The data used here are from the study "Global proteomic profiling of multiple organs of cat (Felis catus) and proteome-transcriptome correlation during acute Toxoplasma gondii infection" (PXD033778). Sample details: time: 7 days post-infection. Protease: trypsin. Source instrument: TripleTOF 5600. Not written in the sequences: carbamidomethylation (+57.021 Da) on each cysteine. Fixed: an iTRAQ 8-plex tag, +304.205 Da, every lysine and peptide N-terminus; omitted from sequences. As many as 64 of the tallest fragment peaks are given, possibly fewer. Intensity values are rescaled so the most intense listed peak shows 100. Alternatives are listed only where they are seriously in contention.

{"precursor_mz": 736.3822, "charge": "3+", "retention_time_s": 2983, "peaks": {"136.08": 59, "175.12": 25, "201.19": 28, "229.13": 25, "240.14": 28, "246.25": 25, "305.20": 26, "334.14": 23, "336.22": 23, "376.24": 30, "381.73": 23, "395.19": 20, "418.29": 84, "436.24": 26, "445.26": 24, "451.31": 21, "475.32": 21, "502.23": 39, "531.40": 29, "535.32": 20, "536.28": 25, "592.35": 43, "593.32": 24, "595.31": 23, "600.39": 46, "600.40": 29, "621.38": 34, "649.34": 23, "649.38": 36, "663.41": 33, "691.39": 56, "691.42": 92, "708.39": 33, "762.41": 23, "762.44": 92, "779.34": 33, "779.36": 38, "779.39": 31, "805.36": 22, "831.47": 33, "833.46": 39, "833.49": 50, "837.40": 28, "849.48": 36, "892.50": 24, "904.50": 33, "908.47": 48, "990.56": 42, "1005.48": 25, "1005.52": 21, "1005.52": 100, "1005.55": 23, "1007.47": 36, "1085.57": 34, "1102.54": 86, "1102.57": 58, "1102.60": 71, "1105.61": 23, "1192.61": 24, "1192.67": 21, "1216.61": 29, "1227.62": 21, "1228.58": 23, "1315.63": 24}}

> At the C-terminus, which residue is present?
That is arginine (R).

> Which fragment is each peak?
595.31 -> y4 | 708.39 -> y5 +L | 908.47 -> y7 +AE | 1005.52 -> y8 +P | 1102.57 -> y9 +P | 1216.61 -> y10 +N | 418.29 -> b1 +L | 691.42 -> b3 +LC | 762.44 -> b4 +A | 833.49 -> b5 +A | 1105.61 -> b8 +ASN | 663.41 -> a3 | 395.19 -> internal-PPAE

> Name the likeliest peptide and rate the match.
LLCAAASNPPAELSWFR 99%